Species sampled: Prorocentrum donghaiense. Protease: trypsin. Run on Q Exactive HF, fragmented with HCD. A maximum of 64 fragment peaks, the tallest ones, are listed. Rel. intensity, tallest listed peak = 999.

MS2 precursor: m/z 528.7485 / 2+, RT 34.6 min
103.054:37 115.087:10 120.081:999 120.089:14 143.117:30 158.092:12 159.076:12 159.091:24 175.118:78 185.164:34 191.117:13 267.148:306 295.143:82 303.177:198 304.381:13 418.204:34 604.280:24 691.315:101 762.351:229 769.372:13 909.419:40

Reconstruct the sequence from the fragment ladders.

Precursor m/z = 528.7485, charge = 2+, neutral mass = 1055.482 Da.

Take water plus a proton (19.018) as the start and read the y series from the C-terminus:
y1 175.118: +156.100 = R
y? 303.177: +128.059 = a gap, perhaps Q, or A + G
y? 418.204: +115.027 = D
y? 604.280: +186.076 = W
y? 691.315: +87.035 = S
y? 762.351: +71.036 = A
y? 909.419: +147.068 = F
Mass difference, last y ion to MH+: 147.07 = F

Sequence with mass gaps: FFASWD(128.059 Da)R.

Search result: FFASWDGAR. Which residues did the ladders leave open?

- GA: calculated 128.059, observed 128.059
Whole peptide: calculated 1055.482 Da, measured 1055.482.

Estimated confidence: very strong, 99%
Assigned peaks:
imm F 120.081
a2 267.148
y7 762.351
y3 303.177
y6 691.315
b2 295.143
y1 175.118
y8 909.419
y4 418.204
y5 604.280
imm W 159.091
y1-17 158.092
int(AS) 159.076